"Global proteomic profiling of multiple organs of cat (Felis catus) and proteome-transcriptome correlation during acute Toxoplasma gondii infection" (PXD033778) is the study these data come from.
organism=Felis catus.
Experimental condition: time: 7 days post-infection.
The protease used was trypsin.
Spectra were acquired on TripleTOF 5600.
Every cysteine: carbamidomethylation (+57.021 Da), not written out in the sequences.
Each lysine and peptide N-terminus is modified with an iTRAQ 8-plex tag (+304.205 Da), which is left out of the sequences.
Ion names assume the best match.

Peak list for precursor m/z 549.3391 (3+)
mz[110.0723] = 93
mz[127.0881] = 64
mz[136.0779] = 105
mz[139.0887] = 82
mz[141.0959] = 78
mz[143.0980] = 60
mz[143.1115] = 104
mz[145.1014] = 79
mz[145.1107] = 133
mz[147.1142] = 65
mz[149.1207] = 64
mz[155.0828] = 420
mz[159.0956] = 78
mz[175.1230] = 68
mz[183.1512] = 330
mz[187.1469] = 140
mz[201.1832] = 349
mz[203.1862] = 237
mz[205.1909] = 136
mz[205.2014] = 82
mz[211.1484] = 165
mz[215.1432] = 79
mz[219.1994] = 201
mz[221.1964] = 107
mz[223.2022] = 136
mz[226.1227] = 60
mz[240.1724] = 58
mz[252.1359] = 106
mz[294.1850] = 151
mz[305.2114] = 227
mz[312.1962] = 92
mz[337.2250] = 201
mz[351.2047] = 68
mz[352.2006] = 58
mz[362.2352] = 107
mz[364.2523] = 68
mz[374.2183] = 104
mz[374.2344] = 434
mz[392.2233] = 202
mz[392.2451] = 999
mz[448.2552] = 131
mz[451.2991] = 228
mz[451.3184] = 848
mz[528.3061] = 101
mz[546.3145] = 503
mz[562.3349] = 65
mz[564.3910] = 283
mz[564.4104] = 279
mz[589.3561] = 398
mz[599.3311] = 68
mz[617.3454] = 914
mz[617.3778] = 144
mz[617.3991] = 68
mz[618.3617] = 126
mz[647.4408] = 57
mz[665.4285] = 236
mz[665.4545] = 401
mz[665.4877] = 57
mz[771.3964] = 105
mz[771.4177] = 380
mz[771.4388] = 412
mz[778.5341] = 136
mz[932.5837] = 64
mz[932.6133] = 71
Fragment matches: {"y(1) +K": 451.3184, "y(2) +L": 564.4104, "y(3) +T": 665.4545, "y(4) +L": 778.5341, "y(6) +GP": 932.6133, "b(1) +S": 392.2451, "b(3) +PG": 546.3145, "b(4) +A": 617.3454, "b(6) +PG": 771.4388, "y(3)-H2O": 647.4408, "b(3)-H2O": 528.3061, "a(1)": 364.2523, "internal PGP": 252.1359, "tag ion": 305.2114}
Call: SPGAPGPLTLK
Certainty: 0.99
Alternatives: none found
Theoretical neutral mass: 1645.0024 Da; Bonds covered: 9 of 10; Protein match: Zyxin (ZYX, A0ABI7YCF8); Position in protein: 685-695; Order not fixed by the main ion series: P2-G3